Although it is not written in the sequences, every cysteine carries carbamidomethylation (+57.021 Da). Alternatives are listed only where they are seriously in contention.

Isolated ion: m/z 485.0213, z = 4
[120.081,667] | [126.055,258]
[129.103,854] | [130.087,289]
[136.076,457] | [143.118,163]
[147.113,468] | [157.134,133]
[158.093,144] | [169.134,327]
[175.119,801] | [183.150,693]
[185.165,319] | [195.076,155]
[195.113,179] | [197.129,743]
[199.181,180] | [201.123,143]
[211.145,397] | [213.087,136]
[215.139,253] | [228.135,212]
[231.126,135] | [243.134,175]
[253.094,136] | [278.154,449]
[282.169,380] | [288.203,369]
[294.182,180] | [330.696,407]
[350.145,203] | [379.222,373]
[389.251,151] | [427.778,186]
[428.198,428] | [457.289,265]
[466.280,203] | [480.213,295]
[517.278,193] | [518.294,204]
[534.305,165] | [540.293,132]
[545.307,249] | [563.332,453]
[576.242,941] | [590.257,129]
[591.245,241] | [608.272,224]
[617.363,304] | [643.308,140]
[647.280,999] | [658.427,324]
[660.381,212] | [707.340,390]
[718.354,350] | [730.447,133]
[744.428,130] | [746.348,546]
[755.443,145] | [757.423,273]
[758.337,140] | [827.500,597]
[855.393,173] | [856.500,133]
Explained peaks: {"158.093": "y1-NH3", "175.119": "y1", "288.203": "y2", "389.251": "y3", "517.278": "b4-NH3", "518.294": "y4", "534.305": "b4", "540.293": "y9++", "617.363": "y5", "730.447": "y6", "827.500": "y7"}
Rank 1: (+26)-KHLEINPDHPIVETLR
Confidence: 0.75

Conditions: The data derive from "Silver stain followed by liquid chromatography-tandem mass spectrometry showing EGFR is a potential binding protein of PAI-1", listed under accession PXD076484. The sample material stems from Homo sapiens. Digestion enzyme: trypsin. Precursors were fragmented using HCD; instrument: Q Exactive Plus.